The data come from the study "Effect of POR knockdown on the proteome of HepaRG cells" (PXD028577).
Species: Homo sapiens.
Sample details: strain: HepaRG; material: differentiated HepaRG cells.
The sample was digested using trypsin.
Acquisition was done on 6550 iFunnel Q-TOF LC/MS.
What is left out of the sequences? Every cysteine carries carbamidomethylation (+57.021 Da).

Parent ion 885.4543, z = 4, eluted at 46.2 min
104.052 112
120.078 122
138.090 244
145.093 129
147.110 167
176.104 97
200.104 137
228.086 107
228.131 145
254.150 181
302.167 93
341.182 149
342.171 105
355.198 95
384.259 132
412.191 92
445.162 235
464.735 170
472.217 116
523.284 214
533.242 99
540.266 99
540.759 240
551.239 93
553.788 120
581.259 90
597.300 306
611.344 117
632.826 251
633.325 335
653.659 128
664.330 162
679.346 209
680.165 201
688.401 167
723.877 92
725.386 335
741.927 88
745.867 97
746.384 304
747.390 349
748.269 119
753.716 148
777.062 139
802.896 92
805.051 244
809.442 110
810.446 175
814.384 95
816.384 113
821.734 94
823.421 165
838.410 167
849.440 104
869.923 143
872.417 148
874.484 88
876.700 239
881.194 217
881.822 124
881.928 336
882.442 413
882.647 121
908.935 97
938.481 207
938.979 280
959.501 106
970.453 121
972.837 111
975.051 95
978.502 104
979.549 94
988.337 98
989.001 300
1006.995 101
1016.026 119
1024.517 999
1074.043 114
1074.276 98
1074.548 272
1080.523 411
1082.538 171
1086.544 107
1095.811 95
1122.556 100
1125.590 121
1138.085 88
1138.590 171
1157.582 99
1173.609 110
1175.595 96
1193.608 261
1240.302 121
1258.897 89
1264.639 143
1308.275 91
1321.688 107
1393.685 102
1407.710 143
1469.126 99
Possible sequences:
  (-17.03)-QSKPVTTPEEIAQVATISANGDKEIGNIISDAMK: probable
Modified residues: cyclisation to pyroglutamate on the N-terminus; Calculated monoisotopic mass: 3537.7872 Da; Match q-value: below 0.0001; Protein: 60 kDa heat shock protein, mitochondrial (HSPD1, P10809); Protein positions: 158-191
Marked peaks:
mz,ion
551.24,y5
664.33,y6
745.87,y14^2+
802.90,y15^2+
838.41,y16^2+
881.93,y17^2+
938.48,y18^2+
989.00,y19^2+
1024.52,y20^2+
1074.04,y21^2+
1138.09,y22^2+
1173.61,y23^2+
1407.71,y27^2+
523.28,b5
725.39,b7
1080.52,b10
540.76,b10^2+
1193.61,b11
597.30,b11^2+
1264.64,b12
632.83,b12^2+
746.38,b14^2+
533.24,y5-H2O
1175.60,b11-H2O
823.42,b16-H2O^2+
959.50,b19-NH3^2+
1016.03,b20-H2O^2+
881.19,p-NH3^4+
302.17,internal VTT
540.27,internal PEEIA
104.05,immonium M
633.33,b12^2+ isotope
938.98,y18^2+ isotope
1074.55,y21^2+ isotope
1138.59,y22^2+ isotope